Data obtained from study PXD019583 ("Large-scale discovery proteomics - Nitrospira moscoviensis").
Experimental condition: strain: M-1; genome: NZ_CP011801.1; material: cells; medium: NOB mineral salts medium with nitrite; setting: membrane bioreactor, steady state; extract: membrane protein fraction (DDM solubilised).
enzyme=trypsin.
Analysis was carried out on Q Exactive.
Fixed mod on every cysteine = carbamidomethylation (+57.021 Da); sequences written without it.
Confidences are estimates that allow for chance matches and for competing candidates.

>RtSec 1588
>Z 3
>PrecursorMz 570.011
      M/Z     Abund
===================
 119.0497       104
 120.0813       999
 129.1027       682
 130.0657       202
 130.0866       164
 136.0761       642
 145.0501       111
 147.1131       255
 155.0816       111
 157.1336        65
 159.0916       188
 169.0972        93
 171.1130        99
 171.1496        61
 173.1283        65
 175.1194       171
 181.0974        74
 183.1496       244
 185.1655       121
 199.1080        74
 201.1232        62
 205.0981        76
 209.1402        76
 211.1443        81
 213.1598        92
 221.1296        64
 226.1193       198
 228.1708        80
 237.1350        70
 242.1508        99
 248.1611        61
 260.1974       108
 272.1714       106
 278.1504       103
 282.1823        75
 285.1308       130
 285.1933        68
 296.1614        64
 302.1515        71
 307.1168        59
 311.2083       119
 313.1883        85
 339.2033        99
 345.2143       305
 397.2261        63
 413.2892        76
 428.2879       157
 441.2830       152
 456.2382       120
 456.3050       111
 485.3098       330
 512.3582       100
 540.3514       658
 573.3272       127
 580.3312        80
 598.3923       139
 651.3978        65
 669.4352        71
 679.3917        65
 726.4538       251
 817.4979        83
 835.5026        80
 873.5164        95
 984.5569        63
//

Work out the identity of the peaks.
y1 147.11, y2 260.20, y4 428.29, y5 485.31, y6 598.39, y7 669.44, y8 726.45, y9 873.52, b5 441.28, b6 540.35, b9 835.50, y1-H2O 129.10, y1-NH3 130.09, b9-H2O 817.50, a5 413.29, a6 512.36, int(GPA) 226.12, int(GAI) 242.15, int(PPT-H2O) 278.15, int(PAI) 282.18, int(PPT) 296.16, int(AGAI) 313.19, int(ALGP) 339.20, imm. F 120.08

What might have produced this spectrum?
KAGAIVPPTFGALGPAIK
P(correct): 99%

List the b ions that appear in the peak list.
b5, b6 and b9.

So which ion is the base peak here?
The m/z 120.0813 peak is imm. F, meaning the immonium ion of phenylalanine.

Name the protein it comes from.
ATP citrate lyase, alpha subunit (aclA, A0A0K2G940), residues 295 to 312.

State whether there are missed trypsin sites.
1 (after K1).